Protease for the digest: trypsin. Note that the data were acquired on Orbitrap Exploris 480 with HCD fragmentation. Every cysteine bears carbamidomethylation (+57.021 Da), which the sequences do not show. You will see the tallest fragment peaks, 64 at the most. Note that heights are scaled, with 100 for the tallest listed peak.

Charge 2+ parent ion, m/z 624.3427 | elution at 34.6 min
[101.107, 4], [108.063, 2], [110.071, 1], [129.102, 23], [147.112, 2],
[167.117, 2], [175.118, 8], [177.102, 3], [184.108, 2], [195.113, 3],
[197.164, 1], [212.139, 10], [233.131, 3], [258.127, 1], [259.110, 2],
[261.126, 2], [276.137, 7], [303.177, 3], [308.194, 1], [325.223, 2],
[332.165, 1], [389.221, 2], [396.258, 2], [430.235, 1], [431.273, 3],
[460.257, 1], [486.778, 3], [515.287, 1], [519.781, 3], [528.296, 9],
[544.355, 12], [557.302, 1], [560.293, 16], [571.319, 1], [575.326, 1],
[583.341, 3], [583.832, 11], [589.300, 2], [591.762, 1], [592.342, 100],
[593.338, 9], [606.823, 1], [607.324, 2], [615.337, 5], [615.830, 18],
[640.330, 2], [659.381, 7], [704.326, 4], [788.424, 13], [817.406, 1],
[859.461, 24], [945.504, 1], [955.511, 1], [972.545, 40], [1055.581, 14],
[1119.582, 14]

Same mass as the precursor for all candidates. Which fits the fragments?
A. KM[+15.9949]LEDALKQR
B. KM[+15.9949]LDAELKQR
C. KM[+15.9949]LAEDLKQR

Choose C, KM[+15.9949]LAEDLKQR.

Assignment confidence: very strong, 99%
Labelled peaks: y(1) +R 175.118, y(2) +Q 303.177, y(3) +K 431.273, y(4) +L 544.355, y(5) +D 659.381, y(6) +E 788.424, y(7) +A 859.461, y(7) 2+ 430.235, y(8) +L 972.545, y(8) 2+ 486.778, y(9) +M[+15.9949] 1119.582, y(9) 2+ 560.293, b(2) +KM[+15.9949] 276.137, b(3) +L 389.221, b(4) +A 460.257, b(5) +E 589.300, b(6) +D 704.326, b(7) +L 817.406, b(8) +K 945.504, y(8)-NH3 955.511, y(9)-CH4SO 1055.581, y(9)-CH4SO 2+ 528.296, b(2)-CH4SO 212.139, b(2)-H2O 258.127, b(2)-NH3 259.110, b(3)-CH4SO 325.223, b(4)-CH4SO 396.258, b(6)-CH4SO 640.330, a(1) 101.107, parent-CH4SO 2+ 592.342, parent-H2O 2+ 615.337, parent-NH3 2+ 615.830, int M[+15.9949]L-CO 233.131, int M[+15.9949]L 261.126, int M[+15.9949]LA 332.165